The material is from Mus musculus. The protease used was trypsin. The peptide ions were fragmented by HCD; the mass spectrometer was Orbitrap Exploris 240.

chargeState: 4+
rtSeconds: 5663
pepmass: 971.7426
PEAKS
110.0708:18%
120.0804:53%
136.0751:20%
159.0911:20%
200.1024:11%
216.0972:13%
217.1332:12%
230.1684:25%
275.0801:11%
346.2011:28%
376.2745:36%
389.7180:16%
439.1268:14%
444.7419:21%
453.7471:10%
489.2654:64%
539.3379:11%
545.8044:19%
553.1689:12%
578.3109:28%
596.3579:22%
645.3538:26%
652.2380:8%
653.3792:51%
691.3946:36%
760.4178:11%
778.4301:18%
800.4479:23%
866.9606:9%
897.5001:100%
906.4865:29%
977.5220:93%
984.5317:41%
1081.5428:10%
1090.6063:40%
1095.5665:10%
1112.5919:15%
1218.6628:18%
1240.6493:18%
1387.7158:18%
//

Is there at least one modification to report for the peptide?
Yes - a TMT 6/10/11-plex tag on the N-terminus, carbamidomethylation on C17 and a TMT 6/10/11-plex tag on K31.

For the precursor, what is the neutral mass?
Computed: 3882.941 Da. Method: (m/z − 1.00728) × 4.

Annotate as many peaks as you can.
{"y6": 897.5001, "b7": 977.5220, "F immonium": 120.0804, "y4": 653.3792, "y7": 984.5317, "b8": 1090.6063, "b4": 691.3946, "y1": 376.2745, "b6": 906.4865, "b3": 578.3109, "intact tag": 230.1684, "y5": 800.4479, "y3": 596.3579, "Y immonium": 136.0751, "W immonium": 159.0911, "y11": 1387.7158, "b9": 1218.6628, "y10": 1240.6493, "b5": 778.4301, "y8": 1112.5919, "int C[Carbamidomethyl]YD": 439.1268, "int SQ": 216.0972, "int NC[Carbamidomethyl]YD": 553.1689, "int QA": 200.1024, "b5-H2O": 760.4178, "int NC[Carbamidomethyl]": 275.0801, "y2": 539.3379, "y8-NH3": 1095.5665}

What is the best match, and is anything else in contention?
[TMT6plex]-ANYLSQALQAGTVWINC[Carbamidomethyl]YDVFGAQSPFGGYK[TMT6plex] (secure, 99%)

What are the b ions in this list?
b3, b4, b5, b6, b7, b8 and b9.

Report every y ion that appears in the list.
y1, y2, y3, y4, y5, y6, y7, y8, y10 and y11.

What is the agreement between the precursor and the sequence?
Since the calculated m/z is 971.7434, the error works out to -0.8 ppm.